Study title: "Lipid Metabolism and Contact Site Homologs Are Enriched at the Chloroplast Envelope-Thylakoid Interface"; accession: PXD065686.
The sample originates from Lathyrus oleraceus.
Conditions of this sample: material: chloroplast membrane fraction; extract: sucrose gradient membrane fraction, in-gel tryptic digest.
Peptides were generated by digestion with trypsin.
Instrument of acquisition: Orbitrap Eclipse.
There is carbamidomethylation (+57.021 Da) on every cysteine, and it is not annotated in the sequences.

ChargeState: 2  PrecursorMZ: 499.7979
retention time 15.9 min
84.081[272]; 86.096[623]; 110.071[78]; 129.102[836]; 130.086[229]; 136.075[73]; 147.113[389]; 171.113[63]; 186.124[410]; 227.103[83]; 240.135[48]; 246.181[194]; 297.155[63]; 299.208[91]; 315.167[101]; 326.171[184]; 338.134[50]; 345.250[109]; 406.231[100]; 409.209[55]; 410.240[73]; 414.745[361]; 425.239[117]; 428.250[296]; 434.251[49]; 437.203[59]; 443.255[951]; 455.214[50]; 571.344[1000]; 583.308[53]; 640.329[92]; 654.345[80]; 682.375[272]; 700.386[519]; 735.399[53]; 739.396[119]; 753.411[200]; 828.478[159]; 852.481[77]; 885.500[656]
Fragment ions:
ion	m/z
y1	147.11
y2	246.18
y3	345.25
y5	571.34
y6	700.39
y7	828.48
y7++	414.75
y8	885.50
y8++	443.26
b2	171.11
b3	299.21
b4	428.25
b6	654.35
b7	753.41
b8	852.48
y1-H2O	129.10
y1-NH3	130.09
y6-H2O	682.38
y7-NH3++	406.23
y8-H2O++	434.25
b4-H2O	410.24
b7-H2O	735.40
GK internal	186.12
EP internal	227.10
GKE-H2O internal	297.16
GKE internal	315.17
PEV internal	326.17
PEVV internal	425.24
EPEV internal	455.21
imm(K-NH3)	84.08
imm(L/I)	86.10
Sequence: IGKEPEVVK
Conf.: firm
Formula: C45H79N11O14; Precursor mass error: +0.5 ppm; Cleavages seen: 7 of 8; Residues the ladder does not order: P5-E6